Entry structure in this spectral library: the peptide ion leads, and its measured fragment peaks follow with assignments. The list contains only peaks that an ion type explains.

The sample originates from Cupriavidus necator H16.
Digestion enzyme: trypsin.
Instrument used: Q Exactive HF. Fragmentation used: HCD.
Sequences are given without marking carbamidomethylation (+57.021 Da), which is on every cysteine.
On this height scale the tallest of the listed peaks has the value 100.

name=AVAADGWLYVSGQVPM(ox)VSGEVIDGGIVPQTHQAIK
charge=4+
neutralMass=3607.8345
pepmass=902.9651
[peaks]
mz 273.119 | height 18.79 | id int(SGQ)
mz 313.187 | height 3.41 | id b4
mz 343.161 | height 3.36 | id int(IDGG)
mz 344.163 | height 9.88 | id int(VPM(ox))
mz 372.188 | height 8.62 | id int(VSGQ)
mz 428.212 | height 3.94 | id b5
mz 431.197 | height 4.50 | id int(PM(ox)VS)
mz 461.759 | height 23.00 | id y8++
mz 511.293 | height 6.54 | id y9++
mz 596.350 | height 5.26 | id y5
mz 617.258 | height 8.55 | id int(PM(ox)VSGE)
mz 643.319 | height 4.80 | id a7
mz 671.315 | height 9.38 | id b7
mz 697.399 | height 4.08 | id y6
mz 731.385 | height 24.30 | id y21+++
mz 738.915 | height 3.12 | id y14++
mz 784.399 | height 14.82 | id b8
mz 881.487 | height 3.81 | id y17++
mz 922.511 | height 100.00 | id y8
mz 924.995 | height 9.20 | id y18++
mz 947.462 | height 19.15 | id b9
mz 974.531 | height 9.78 | id y19++
mz 1021.580 | height 20.19 | id y9
mz 1046.531 | height 16.35 | id b10
mz 1064.575 | height 19.57 | id y21-CH4SO++
mz 1087.564 | height 3.32 | id y21-H2O++
mz 1088.069 | height 5.74 | id y21-NH3++
mz 1096.573 | height 75.20 | id y21++
mz 1133.557 | height 4.41 | id b11
mz 1146.108 | height 3.55 | id y22++
mz 1248.711 | height 17.60 | id y12
mz 1282.170 | height 4.43 | id y25++
mz 1318.644 | height 11.27 | id b13
mz 1363.735 | height 16.76 | id y13
mz 1417.712 | height 6.96 | id b14
mz 1476.817 | height 10.89 | id y14
mz 1575.886 | height 4.78 | id y15
mz 1848.976 | height 3.78 | id y18
Certainty: 99%

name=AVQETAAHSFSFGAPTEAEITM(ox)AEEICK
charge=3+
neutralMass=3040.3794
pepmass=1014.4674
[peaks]
mz 258.108 | height 3.99 | id int(QE)
mz 289.133 | height 2.40 | id y2-H2O
mz 292.129 | height 2.52 | id int(SFG)
mz 299.171 | height 4.93 | id b3
mz 307.143 | height 29.54 | id y2
mz 310.140 | height 14.61 | id int(PTE-H2O)
mz 312.119 | height 2.46 | id int(EAE-H2O)
mz 328.150 | height 15.77 | id int(PTE)
mz 330.129 | height 3.05 | id int(EAE)
mz 399.187 | height 13.60 | id int(APTE)
mz 420.227 | height 13.59 | id y3
mz 528.230 | height 19.21 | id int(PTEAE)
mz 549.270 | height 13.77 | id y4
mz 641.315 | height 7.28 | id int(PTEAEI)
mz 658.304 | height 2.44 | id b13-H2O++
mz 667.312 | height 6.61 | id b13++
mz 678.312 | height 10.72 | id y5
mz 693.829 | height 2.42 | id b14-H2O++
mz 702.826 | height 2.53 | id b14++
mz 749.350 | height 17.09 | id y6
mz 787.373 | height 4.93 | id y14-CH4SO++
mz 792.882 | height 9.72 | id b16-H2O++
mz 808.395 | height 8.44 | id b8
mz 810.367 | height 6.00 | id y14-H2O++
mz 819.373 | height 23.03 | id y14++
mz 832.386 | height 5.90 | id y7-CH4SO
mz 857.397 | height 3.05 | id b17-H2O++
mz 866.395 | height 3.37 | id b17++
mz 877.409 | height 2.42 | id b9-H2O
mz 895.428 | height 7.07 | id b9
mz 896.379 | height 13.44 | id y7
mz 933.434 | height 15.84 | id y8-CH4SO
mz 997.432 | height 42.80 | id y8
mz 1024.485 | height 6.92 | id b10-H2O
mz 1042.498 | height 9.85 | id b10
mz 1046.518 | height 9.95 | id y9-CH4SO
mz 1110.517 | height 21.19 | id y9
mz 1129.527 | height 12.27 | id b11
mz 1175.562 | height 7.57 | id y10-CH4SO
mz 1221.550 | height 3.18 | id y22++
mz 1239.560 | height 20.89 | id y10
mz 1246.598 | height 7.24 | id y11-CH4SO
mz 1258.585 | height 10.62 | id b12-H2O
mz 1276.597 | height 12.44 | id b12
mz 1310.595 | height 18.80 | id y11
mz 1333.616 | height 19.17 | id b13
mz 1375.645 | height 3.56 | id y12-CH4SO
mz 1376.658 | height 13.12 | id a14
mz 1386.641 | height 5.22 | id b14-H2O
mz 1404.655 | height 100.00 | id b14
mz 1439.642 | height 9.56 | id y12
mz 1476.696 | height 2.55 | id y13-CH4SO
mz 1540.683 | height 5.65 | id y13
mz 1573.745 | height 8.25 | id y14-CH4SO
mz 1584.758 | height 12.48 | id b16-H2O
mz 1619.735 | height 3.51 | id y14-H2O
mz 1637.741 | height 18.81 | id y14
mz 1731.802 | height 3.81 | id b17
mz 1802.839 | height 3.22 | id b18
mz 1931.890 | height 4.53 | id b19
mz 2044.975 | height 3.61 | id b20
Certainty: 99%

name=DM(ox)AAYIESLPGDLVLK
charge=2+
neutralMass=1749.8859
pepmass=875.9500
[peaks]
mz 129.102 | height 3.54 | id y1-H2O
mz 136.076 | height 17.16 | id immonium Y
mz 147.113 | height 7.23 | id y1
mz 173.129 | height 3.34 | id int(SL-CO)
mz 199.072 | height 3.11 | id b2-CH4SO
mz 201.124 | height 3.72 | id int(SL)
mz 260.197 | height 7.87 | id y2
mz 263.070 | height 53.61 | id b2
mz 270.109 | height 12.93 | id b3-CH4SO
mz 290.117 | height 4.71 | id int(M(ox)AA)
mz 306.145 | height 4.33 | id int(AAY)
mz 316.096 | height 6.18 | id b3-H2O
mz 334.107 | height 87.44 | id b3
mz 359.265 | height 6.85 | id y3
mz 377.149 | height 9.27 | id a4
mz 383.193 | height 11.96 | id int(LPGD)
mz 387.133 | height 3.67 | id b4-H2O
mz 405.144 | height 70.35 | id b4
mz 472.350 | height 13.25 | id y4
mz 482.261 | height 15.67 | id int(PGDLV)
mz 504.209 | height 8.23 | id b5-CH4SO
mz 540.212 | height 11.03 | id a5
mz 550.196 | height 3.52 | id b5-H2O
mz 568.207 | height 30.56 | id b5
mz 595.345 | height 10.69 | id int(PGDLVL)
mz 617.294 | height 7.89 | id b6-CH4SO
mz 653.295 | height 3.26 | id a6
mz 681.295 | height 9.43 | id b6
mz 723.440 | height 4.43 | id y7-H2O
mz 741.451 | height 100.00 | id y7
mz 810.337 | height 3.53 | id b7
mz 854.534 | height 14.90 | id y8
mz 941.568 | height 36.67 | id y9
mz 1052.606 | height 9.07 | id y10-H2O
mz 1070.610 | height 58.88 | id y10
mz 1183.694 | height 51.89 | id y11
mz 1346.758 | height 45.40 | id y12
mz 1417.794 | height 12.91 | id y13
mz 1488.835 | height 9.05 | id y14
Certainty: 99%

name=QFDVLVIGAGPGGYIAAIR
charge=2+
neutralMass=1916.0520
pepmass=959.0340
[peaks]
mz 136.076 | height 3.22 | id immonium Y
mz 155.081 | height 2.20 | id int(GP)
mz 171.113 | height 1.33 | id int(IG)
mz 175.119 | height 10.72 | id y1
mz 185.165 | height 2.87 | id int(VL-CO)
mz 213.160 | height 3.24 | id int(VL)
mz 242.150 | height 1.14 | id int(IGA)
mz 288.203 | height 3.21 | id y2
mz 299.171 | height 1.02 | id int(IGAG)
mz 341.218 | height 1.23 | id int(VIGA)
mz 359.240 | height 4.46 | id y3
mz 374.134 | height 6.53 | id b3-NH3
mz 430.277 | height 5.24 | id y4
mz 459.264 | height 1.51 | id y9++
mz 473.203 | height 89.50 | id b4-NH3
mz 487.773 | height 1.44 | id y10++
mz 543.362 | height 3.37 | id y5
mz 586.287 | height 96.63 | id b5-NH3
mz 608.347 | height 2.36 | id y13++
mz 685.356 | height 45.24 | id b6-NH3
mz 706.425 | height 1.43 | id y6
mz 763.445 | height 3.23 | id y7
mz 798.440 | height 6.77 | id b7-NH3
mz 820.474 | height 1.31 | id y8
mz 855.462 | height 6.73 | id b8-NH3
mz 917.521 | height 39.82 | id y9
mz 974.542 | height 60.84 | id y10
mz 1045.580 | height 19.62 | id y11
mz 1085.581 | height 1.24 | id y12-NH3
mz 1102.601 | height 100.00 | id y12
mz 1194.614 | height 1.28 | id b13-NH3
mz 1215.685 | height 57.52 | id y13
mz 1314.754 | height 15.23 | id y14
mz 1427.841 | height 2.28 | id y15
Certainty: 99%

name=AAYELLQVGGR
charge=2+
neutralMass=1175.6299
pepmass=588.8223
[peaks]
mz 84.045 | height 18.87 | id immonium E-H2O
mz 86.097 | height 47.53 | id immonium L/I
mz 101.071 | height 10.40 | id immonium Q
mz 102.055 | height 8.54 | id immonium E
mz 115.087 | height 12.23 | id a2
mz 136.076 | height 100.00 | id immonium Y
mz 143.081 | height 10.10 | id b2
mz 158.093 | height 2.55 | id y1-NH3
mz 175.119 | height 20.46 | id y1
mz 207.113 | height 4.77 | id int(AY-CO)
mz 214.119 | height 7.07 | id int(VGG)
mz 227.175 | height 2.70 | id int(LL)
mz 228.134 | height 4.14 | id int(QV)
mz 232.140 | height 6.40 | id y2
mz 235.108 | height 5.51 | id int(AY)
mz 242.150 | height 4.23 | id int(LQ)
mz 265.118 | height 13.81 | id int(YE-CO)
mz 289.162 | height 24.80 | id y3
mz 293.113 | height 38.11 | id int(YE)
mz 306.145 | height 16.26 | id b3
mz 364.150 | height 6.79 | id int(AYE)
mz 388.230 | height 26.46 | id y4
mz 406.197 | height 11.45 | id int(YEL)
mz 407.192 | height 6.59 | id a4
mz 435.188 | height 15.76 | id b4
mz 477.235 | height 4.15 | id int(AYEL)
mz 499.260 | height 4.75 | id y5-NH3
mz 516.289 | height 38.13 | id y5
mz 520.277 | height 5.35 | id a5
mz 548.272 | height 7.22 | id b5
mz 629.373 | height 63.04 | id y6
mz 742.457 | height 56.01 | id y7
mz 853.492 | height 3.79 | id y8-H2O
mz 871.499 | height 36.96 | id y8
mz 945.500 | height 33.50 | id b9
mz 1034.564 | height 11.41 | id y9
Certainty: 99%

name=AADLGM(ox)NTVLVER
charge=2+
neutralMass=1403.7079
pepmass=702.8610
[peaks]
mz 102.055 | height 3.71 | id immonium E
mz 115.087 | height 13.00 | id a2
mz 143.082 | height 23.33 | id b2
mz 159.076 | height 1.92 | id int(AD-CO)
mz 173.129 | height 3.87 | id int(TV-CO)
mz 175.119 | height 23.63 | id y1
mz 183.113 | height 5.39 | id int(TV-H2O)
mz 187.071 | height 2.06 | id int(AD)
mz 201.124 | height 18.58 | id int(TV)
mz 205.064 | height 6.09 | id int(GM(ox))
mz 229.119 | height 9.08 | id int(DL)
mz 230.113 | height 3.38 | id a3
mz 258.109 | height 100.00 | id b3
mz 262.086 | height 2.26 | id int(M(ox)N)
mz 286.139 | height 6.39 | id int(DLG)
mz 300.156 | height 3.91 | id int(ADL)
mz 343.197 | height 12.29 | id a4
mz 357.177 | height 3.46 | id int(ADLG)
mz 371.193 | height 5.44 | id b4
mz 403.230 | height 22.28 | id y3
mz 428.213 | height 5.53 | id b5
mz 433.175 | height 1.93 | id int(DLGM(ox))
mz 480.746 | height 1.90 | id y8-NH3++
mz 509.257 | height 4.21 | id y9-NH3++
mz 511.250 | height 5.17 | id b6-CH4SO
mz 516.315 | height 32.32 | id y4
mz 542.315 | height 3.27 | id y10-CH4SO++
mz 565.307 | height 2.07 | id y10-H2O++
mz 574.309 | height 4.21 | id y10++
mz 615.383 | height 17.85 | id y5
mz 670.862 | height 5.36 | id p-CH4SO++
mz 716.431 | height 16.87 | id y6
mz 813.449 | height 3.40 | id y7-NH3
mz 830.474 | height 32.96 | id y7
mz 913.510 | height 10.62 | id y8-CH4SO
mz 970.532 | height 45.12 | id y9-CH4SO
mz 977.511 | height 11.91 | id y8
mz 1017.512 | height 6.24 | id y9-NH3
mz 1034.531 | height 56.30 | id y9
mz 1083.613 | height 4.99 | id y10-CH4SO
mz 1147.617 | height 6.78 | id y10
mz 1198.642 | height 2.10 | id y11-CH4SO
mz 1262.643 | height 4.68 | id y11
Certainty: 99%